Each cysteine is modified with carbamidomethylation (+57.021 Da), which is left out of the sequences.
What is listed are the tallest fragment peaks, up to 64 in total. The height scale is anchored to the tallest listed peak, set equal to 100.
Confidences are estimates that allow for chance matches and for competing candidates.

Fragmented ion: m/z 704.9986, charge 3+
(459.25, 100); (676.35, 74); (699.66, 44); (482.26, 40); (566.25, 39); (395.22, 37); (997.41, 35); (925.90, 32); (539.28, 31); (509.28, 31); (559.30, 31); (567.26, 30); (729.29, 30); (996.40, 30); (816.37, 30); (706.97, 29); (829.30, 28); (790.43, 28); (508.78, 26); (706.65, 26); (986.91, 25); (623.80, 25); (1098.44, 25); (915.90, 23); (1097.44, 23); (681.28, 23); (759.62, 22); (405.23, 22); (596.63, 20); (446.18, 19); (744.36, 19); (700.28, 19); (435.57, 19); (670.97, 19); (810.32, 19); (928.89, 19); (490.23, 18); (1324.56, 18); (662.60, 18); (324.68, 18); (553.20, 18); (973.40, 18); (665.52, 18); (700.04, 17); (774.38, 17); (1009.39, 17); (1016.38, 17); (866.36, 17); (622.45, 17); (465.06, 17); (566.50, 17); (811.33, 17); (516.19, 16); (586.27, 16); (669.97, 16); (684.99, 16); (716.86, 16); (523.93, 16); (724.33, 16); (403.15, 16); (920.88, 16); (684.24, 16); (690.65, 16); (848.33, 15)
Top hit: RLPDGHLQVTWEDCTTGK
Confidence: very strong, 99%
Competing matches: none found
Mods: only the fixed ones; Calculated monoisotopic mass: 2112.0058 Da; Explained intensity: 41%; Neutral mass: 2111.974 Da
Labelled peaks: 566.25 y5, 681.28 y6, 810.32 y7, 996.40 y8, 1097.44 y9, 1324.56 y11, 816.37 y14(2+), 482.26 b4, 539.28 b5, 676.35 b6, 395.22 b7(2+), 459.25 b8(2+), 508.78 b9(2+), 559.30 b10(2+), 716.86 b12(2+), 774.38 b13(2+), 509.28 b9(2+) M+1, 997.41 y8 M+1, 1098.44 y9 M+1

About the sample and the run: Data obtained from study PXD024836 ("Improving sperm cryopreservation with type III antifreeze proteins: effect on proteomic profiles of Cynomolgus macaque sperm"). The sample: organism: Macaca fascicularis; material: sperm. Enzyme used for proteolysis: trypsin. Acquired on timsTOF Pro.